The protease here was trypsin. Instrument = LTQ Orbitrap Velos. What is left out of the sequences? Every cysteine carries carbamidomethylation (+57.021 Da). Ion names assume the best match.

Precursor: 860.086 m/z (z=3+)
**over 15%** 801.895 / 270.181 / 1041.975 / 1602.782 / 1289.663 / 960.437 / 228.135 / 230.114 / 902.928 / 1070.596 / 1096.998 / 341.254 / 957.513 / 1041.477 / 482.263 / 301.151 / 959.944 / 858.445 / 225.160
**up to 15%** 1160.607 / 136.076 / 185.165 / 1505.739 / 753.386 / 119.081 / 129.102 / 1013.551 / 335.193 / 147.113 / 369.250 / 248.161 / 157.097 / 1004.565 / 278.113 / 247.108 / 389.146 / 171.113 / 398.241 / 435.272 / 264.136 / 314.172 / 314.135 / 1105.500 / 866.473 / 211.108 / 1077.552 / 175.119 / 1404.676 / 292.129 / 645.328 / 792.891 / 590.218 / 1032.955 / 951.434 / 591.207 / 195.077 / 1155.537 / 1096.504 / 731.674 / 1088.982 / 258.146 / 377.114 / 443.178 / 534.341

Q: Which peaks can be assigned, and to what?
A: y1+ +K 147.113, y2+ +T 248.161, y3+ +S 335.193, y4+ +F 482.263, y6+ +RD 753.386, y7+ +L 866.473, y8+ +F 1013.551, y9+ +F 1160.607, y10+ +E 1289.663, y10++ 645.328, y11+ +D 1404.676, y12+ +T 1505.739, y13+ +P 1602.782, y13++ 801.895, y15++ +SD 902.928, y16++ +N 959.944, y17++ +Y 1041.477, y18++ +Q 1105.500, b2+ +VG 157.097, b3+ +L 270.181, b4+ +V 369.250, y13-H2O++ 792.891, y16-NH3++ 951.434, y17-NH3++ 1032.955, y18-H2O++ 1096.504, y18-NH3++ 1096.998, a2+ 129.102, a4+ 341.254, internal GL 171.113, internal VQ 228.135, internal QY-CO 264.136, internal YN 278.113, internal QY 292.129, internal DPT 314.135, internal GLVQ 398.241, internal PTDE 443.178, imm. Y 136.076, y17++ isotope 1041.975

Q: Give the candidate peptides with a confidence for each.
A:
  VGLVQYNSDPTDEFFLRDFSTK (confidence 99%)